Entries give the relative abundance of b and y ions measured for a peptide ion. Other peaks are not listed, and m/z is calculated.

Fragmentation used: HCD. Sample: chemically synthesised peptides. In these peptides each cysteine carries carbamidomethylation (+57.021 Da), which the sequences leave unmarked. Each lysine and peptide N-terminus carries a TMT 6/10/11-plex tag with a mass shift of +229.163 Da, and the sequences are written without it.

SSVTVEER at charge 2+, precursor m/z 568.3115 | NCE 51
175.119 = 999 (y(1))
304.162 = 589 (y(2))
317.202 = 250 (b(1))
404.234 = 649 (b(2))
433.204 = 50 (y(3))
503.303 = 569 (b(3))
532.273 = 50 (y(4))
604.350 = 519 (b(4))
633.320 = 50 (y(5))
703.419 = 60 (b(5))
732.389 = 20 (y(6))
819.421 = 20 (y(7))
832.461 = 20 (b(6))

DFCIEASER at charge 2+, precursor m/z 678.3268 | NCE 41
175.119 = 999 (y(1))
304.162 = 70 (y(2))
345.197 = 519 (b(1))
391.194 = 100 (y(3))
462.231 = 470 (y(4))
492.266 = 220 (b(2))
591.273 = 90 (y(5))
652.296 = 639 (b(3))
704.357 = 120 (y(6))
765.380 = 320 (b(4))
864.388 = 90 (y(7))
894.423 = 380 (b(5))
965.460 = 110 (b(6))
1011.456 = 440 (y(8))
1181.535 = 80 (b(8))

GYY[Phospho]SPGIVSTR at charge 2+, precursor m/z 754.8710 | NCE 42
175.119 = 999 (y(1))
276.167 = 290 (y(2))
287.192 = 699 (b(1))
363.199 = 519 (y(3))
450.255 = 529 (b(2))
462.267 = 340 (y(4))
575.351 = 100 (y(5))
632.373 = 110 (y(6))
693.285 = 300 (b(3))
729.425 = 539 (y(7))
780.317 = 679 (b(4))
816.457 = 210 (y(8))
877.369 = 20 (b(5))
934.391 = 789 (b(6))
1047.475 = 250 (b(7))
1059.487 = 70 (y(9))
1146.543 = 50 (b(8))
1222.550 = 50 (y(10))
1334.623 = 150 (b(10))

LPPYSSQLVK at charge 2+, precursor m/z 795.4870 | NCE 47
343.254 = 689 (b(1))
376.276 = 999 (y(1))
440.307 = 90 (b(2))
475.344 = 569 (y(2))
588.428 = 310 (y(3))
716.487 = 80 (y(4))
787.455 = 20 (b(5))
803.519 = 130 (y(5))
874.487 = 20 (b(6))
890.551 = 130 (y(6))
1053.614 = 50 (y(7))
1150.667 = 40 (y(8))
1247.720 = 30 (y(9))

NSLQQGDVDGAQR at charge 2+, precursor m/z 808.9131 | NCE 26
175.119 = 115 (y(1))
344.213 = 115 (b(1))
431.236 = 999 (y(4))
544.329 = 115 (b(3))
645.331 = 384 (y(6))
672.388 = 115 (b(4))
817.380 = 77 (y(8))
945.438 = 38 (y(9))
972.495 = 346 (b(7))
1071.563 = 38 (b(8))
1073.497 = 38 (y(10))
1186.590 = 577 (b(9))
1273.613 = 77 (y(12))
1314.649 = 38 (b(11))
1442.707 = 38 (b(12))

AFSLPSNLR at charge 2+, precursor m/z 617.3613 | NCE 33
175.119 = 569 (y(1))
288.203 = 70 (y(2))
301.207 = 519 (b(1))
402.246 = 30 (y(3))
448.276 = 240 (b(2))
489.278 = 20 (y(4))
535.308 = 340 (b(3))
586.331 = 370 (y(5))
648.392 = 999 (b(4))
699.415 = 90 (y(6))
745.445 = 20 (b(5))
786.447 = 230 (y(7))
832.477 = 110 (b(6))
933.515 = 340 (y(8))
946.520 = 240 (b(7))
1059.604 = 110 (b(8))

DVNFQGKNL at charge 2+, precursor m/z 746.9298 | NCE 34
246.145 = 10 (y(2))
345.197 = 999 (b(1))
444.266 = 270 (b(2))
558.308 = 350 (b(3))
603.403 = 70 (y(3))
624.361 = 190 (b(7)^2)
660.424 = 260 (y(4))
681.383 = 210 (b(8)^2)
705.377 = 150 (b(4))
788.483 = 120 (y(5))
833.435 = 160 (b(5))
890.457 = 60 (b(6))
935.551 = 90 (y(6))
1049.594 = 110 (y(7))
1148.662 = 80 (y(8))

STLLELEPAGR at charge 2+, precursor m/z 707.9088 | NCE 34
175.119 = 190 (y(1))
232.140 = 40 (y(2))
303.178 = 20 (y(3))
317.202 = 190 (b(1))
400.230 = 999 (y(4))
418.250 = 160 (b(2))
529.273 = 70 (y(5))
531.334 = 240 (b(3))
642.357 = 240 (y(6))
644.418 = 220 (b(4))
771.400 = 100 (y(7))
773.461 = 430 (b(5))
884.484 = 110 (y(8))
886.545 = 150 (b(6))
997.568 = 70 (y(9))
1015.587 = 360 (b(7))
1098.615 = 70 (y(10))
1183.677 = 10 (b(9))
1240.699 = 30 (b(10))

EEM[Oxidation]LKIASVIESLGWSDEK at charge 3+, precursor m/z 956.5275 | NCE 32
359.213 = 91 (b(1))
376.276 = 318 (y(1))
505.318 = 590 (y(2))
553.320 = 91 (b(5)^2)
609.862 = 136 (b(6)^2)
620.345 = 182 (y(3))
645.381 = 182 (b(7)^2)
688.897 = 363 (b(8)^2)
707.377 = 590 (y(4))
738.431 = 363 (b(9)^2)
794.973 = 318 (b(10)^2)
859.494 = 500 (b(11)^2)
893.457 = 318 (y(5))
903.010 = 409 (b(12)^2)
950.478 = 999 (y(6))
959.552 = 182 (b(13)^2)
988.063 = 318 (b(14)^2)
1063.562 = 136 (y(7))
1150.594 = 363 (y(8))
1279.637 = 182 (y(9))
1392.721 = 91 (y(10))

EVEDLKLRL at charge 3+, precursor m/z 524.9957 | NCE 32
132.102 = 10 (y(1))
288.203 = 20 (y(2))
359.213 = 50 (b(1))
379.776 = 180 (y(4)^2)
436.318 = 999 (y(5)^2)
458.281 = 40 (b(2))
493.832 = 140 (y(6)^2)
558.353 = 10 (y(7)^2)
586.850 = 270 (b(6)^2)
607.887 = 70 (y(8)^2)
643.392 = 90 (b(7)^2)
702.351 = 380 (b(4))